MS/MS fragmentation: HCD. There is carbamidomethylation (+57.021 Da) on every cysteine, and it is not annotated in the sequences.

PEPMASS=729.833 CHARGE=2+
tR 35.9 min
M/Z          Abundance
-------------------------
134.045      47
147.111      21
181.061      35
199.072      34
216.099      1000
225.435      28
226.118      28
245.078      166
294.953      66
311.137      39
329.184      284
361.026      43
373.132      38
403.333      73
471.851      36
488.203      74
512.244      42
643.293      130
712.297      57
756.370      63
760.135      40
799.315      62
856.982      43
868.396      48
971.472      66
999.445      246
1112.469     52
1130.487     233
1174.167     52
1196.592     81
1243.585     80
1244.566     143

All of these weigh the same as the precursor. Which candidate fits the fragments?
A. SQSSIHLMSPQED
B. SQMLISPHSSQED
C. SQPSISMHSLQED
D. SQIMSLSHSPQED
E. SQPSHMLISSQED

Answer: D

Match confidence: 99%
Annotation: 216.099 is b2 | 329.184 is b3 | 999.445 is y9 | 1130.487 is y10 | 245.078 is y2-H2O | 1196.592 is b11 | 1243.585 is y11 | 488.203 is y4 | 971.472 is b9 | 799.315 is y7 | 712.297 is y6 | 1112.469 is y10-H2O | 134.045 is y1 | 373.132 is y3-H2O | 199.072 is b2-NH3